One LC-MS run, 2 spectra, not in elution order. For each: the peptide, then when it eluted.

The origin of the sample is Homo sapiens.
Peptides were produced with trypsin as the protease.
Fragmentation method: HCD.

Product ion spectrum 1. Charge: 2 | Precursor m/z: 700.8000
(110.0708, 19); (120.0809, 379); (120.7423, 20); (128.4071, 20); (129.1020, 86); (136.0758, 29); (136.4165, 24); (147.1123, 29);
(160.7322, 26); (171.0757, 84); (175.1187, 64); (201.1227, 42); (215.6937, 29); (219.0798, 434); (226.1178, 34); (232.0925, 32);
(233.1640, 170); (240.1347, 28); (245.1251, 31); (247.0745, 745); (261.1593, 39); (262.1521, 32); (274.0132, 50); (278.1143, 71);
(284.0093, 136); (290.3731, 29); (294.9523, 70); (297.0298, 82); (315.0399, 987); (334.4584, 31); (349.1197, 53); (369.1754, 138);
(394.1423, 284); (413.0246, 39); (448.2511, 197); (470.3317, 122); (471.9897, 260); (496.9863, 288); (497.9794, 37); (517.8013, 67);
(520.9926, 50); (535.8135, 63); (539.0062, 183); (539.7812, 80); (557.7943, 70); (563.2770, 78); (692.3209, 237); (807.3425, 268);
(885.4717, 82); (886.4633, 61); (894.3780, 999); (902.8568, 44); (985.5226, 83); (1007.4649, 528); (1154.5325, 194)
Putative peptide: DMFLSDEDSVSR (90%)
Labelled peaks: 175.1187 [y_1]; 262.1521 [y_2]; 448.2511 [y_4]; 563.2770 [y_5]; 692.3209 [y_6]; 807.3425 [y_7]; 894.3780 [y_8]; 1007.4649 [y_9]; 1154.5325 [y_10]; 247.0745 [b_2]; 394.1423 [b_3]; 245.1251 [y_2-NH3]; 219.0798 [a_2]; 201.1227 [int. LS]; 233.1640 [int. FL-CO]; 261.1593 [int. FL]; 120.0809 [Imm-F]
Elution time: 45.3 minutes

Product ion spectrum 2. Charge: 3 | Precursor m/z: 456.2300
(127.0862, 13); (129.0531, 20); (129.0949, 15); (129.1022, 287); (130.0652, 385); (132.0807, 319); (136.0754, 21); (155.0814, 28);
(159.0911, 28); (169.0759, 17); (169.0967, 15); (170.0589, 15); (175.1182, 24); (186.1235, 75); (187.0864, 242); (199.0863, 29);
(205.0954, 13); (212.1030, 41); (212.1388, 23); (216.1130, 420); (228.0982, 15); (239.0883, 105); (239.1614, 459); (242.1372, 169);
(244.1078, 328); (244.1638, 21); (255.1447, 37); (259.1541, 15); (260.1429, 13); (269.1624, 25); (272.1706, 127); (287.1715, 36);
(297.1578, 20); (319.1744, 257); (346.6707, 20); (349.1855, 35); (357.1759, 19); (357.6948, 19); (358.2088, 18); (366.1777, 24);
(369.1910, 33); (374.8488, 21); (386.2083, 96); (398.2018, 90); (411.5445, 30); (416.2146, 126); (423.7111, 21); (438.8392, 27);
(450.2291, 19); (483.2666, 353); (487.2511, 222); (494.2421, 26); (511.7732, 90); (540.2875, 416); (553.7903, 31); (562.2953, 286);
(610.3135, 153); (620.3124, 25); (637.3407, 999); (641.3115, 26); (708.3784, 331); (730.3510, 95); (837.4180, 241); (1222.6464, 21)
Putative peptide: GWTGKEAPGPNPR (90%)
Labelled peaks: 175.1182 [y_1]; 272.1706 [y_2]; 483.2666 [y_4]; 242.1372 [y_4++]; 540.2875 [y_5]; 637.3407 [y_6]; 319.1744 [y_6++]; 708.3784 [y_7]; 837.4180 [y_8]; 511.7732 [y_10++]; 562.2953 [y_11++]; 244.1078 [b_2]; 730.3510 [b_7]; 255.1447 [y_2-NH3]; 369.1910 [y_3-NH3]; 620.3124 [y_6-NH3]; 216.1130 [a_2]; 450.2291 [prec-H2O+++]; 127.0862 [int. PG-CO]; 155.0814 [int. PG]; 169.0967 [int. AP]; 186.1235 [int. GK]; 212.1030 [int. PN]; 269.1624 [int. TGK-H2O]; 287.1715 [int. TGK]; 366.1777 [int. PGPN]; 416.2146 [int. TGKE]; 159.0911 [Imm-W]
Elution time: 27.3 minutes